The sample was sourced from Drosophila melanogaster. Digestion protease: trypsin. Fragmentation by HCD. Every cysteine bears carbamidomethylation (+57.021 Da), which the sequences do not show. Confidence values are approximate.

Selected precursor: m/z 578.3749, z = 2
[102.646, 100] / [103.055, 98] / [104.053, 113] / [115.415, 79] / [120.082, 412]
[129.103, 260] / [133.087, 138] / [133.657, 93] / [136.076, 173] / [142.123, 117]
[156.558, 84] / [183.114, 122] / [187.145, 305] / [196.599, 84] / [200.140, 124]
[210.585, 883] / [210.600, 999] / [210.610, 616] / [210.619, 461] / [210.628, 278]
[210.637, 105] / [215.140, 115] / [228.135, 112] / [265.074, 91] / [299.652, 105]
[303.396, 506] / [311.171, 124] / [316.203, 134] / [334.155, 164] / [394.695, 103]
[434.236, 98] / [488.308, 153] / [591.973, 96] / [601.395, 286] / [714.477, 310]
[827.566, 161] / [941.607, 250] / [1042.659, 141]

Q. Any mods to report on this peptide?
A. None.

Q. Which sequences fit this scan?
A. LTNLLLDLLK
P(correct): 99%
Close rivals: none in contention

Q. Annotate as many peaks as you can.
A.
129.103 → y1-H2O
187.145 → a2
215.140 → b2
311.171 → b3-H2O
488.308 → y4
601.395 → y5
714.477 → y6
827.566 → y7
941.607 → y8
1042.659 → y9

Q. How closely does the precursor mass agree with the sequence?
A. Theory gives m/z 578.3710; the error is then +6.7 ppm.